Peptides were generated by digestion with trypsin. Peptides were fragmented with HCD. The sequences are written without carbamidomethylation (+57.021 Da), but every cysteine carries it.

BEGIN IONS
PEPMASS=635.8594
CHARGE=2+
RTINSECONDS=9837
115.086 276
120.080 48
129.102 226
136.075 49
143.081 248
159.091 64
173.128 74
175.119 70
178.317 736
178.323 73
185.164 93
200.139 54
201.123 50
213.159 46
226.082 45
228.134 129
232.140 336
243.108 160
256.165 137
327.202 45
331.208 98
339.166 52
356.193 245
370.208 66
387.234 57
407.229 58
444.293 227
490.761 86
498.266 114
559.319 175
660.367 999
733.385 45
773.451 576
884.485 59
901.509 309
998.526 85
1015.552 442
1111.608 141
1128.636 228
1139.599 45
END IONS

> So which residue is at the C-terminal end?
Arginine (R).

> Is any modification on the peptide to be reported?
Yes, the peptide has carbamylation on the N-terminus.

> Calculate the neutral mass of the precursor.
Result 1269.704 Da; calc: (m/z − 1.00728) × 2.

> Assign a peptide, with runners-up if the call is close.
[Carbamyl]-VLNQITDLVGR
Confidence: highly likely

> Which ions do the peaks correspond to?
y6 660.37; y7 773.45; y9 1015.55; y2 232.14; y8 901.51; a1 115.09; b1 143.08; LNQ internal 356.19; y10 1128.64; y4 444.29; y5 559.32; NQ internal 243.11; y10-NH3 1111.61; b2 256.17; LN internal 228.13; b4 498.27; y3 331.21; LV-CO internal 185.16; y9-NH3 998.53; y1 175.12; b3 370.21; y8-NH3 884.49; LN-CO internal 200.14; LV internal 213.16